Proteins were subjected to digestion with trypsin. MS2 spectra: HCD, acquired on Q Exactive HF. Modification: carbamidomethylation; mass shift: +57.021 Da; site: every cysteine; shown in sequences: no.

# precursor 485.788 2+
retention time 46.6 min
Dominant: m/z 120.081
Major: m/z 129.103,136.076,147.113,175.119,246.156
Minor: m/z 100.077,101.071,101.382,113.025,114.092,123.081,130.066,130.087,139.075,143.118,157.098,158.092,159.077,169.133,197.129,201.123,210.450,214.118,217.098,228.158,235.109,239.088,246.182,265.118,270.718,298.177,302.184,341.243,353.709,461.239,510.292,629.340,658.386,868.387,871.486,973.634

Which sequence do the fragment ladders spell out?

The precursor is at m/z 485.788, its charge is 2+, and its neutral mass is 969.561 Da.

y ladder, read from the C-terminal end, beginning with water plus a proton (19.018):
y1 175.119: +156.101 = R
y2 246.156: +71.037 = A
y 658.386: +412.230 = a stretch that the mass alone does not identify
y 871.486: +213.100 = perhaps N + V (order unknown)
Remaining mass between the last y ion and MH+: 99.08 = V

Start at 1.007 (a proton) and follow the b series from the N-terminus:
b 157.098: +156.091 = perhaps R, or G + V (order unknown)
b 214.118: +57.020 = G

Given the precursor mass, the b ion at 157.098 and the y ion at 871.486 break bonds that are 57.01 apart: G
Given the precursor mass, the b ion at 214.118 and the y ion at 658.386 break bonds that are 99.07 apart: V

These steps get as far as VGGV<gap 412.230>AR, leaving the gaps open.

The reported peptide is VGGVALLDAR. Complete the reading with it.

The gap of 412.230 is ALLD, calculated 412.232.
Its calculated mass is 969.561 Da, and the precursor gives 969.561.

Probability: 99%
What each peak is:
129.10 → a2
157.10 → b2
158.09 → y1-NH3
175.12 → y1
214.12 → b3
246.16 → y2
658.39 → y6
871.49 → y9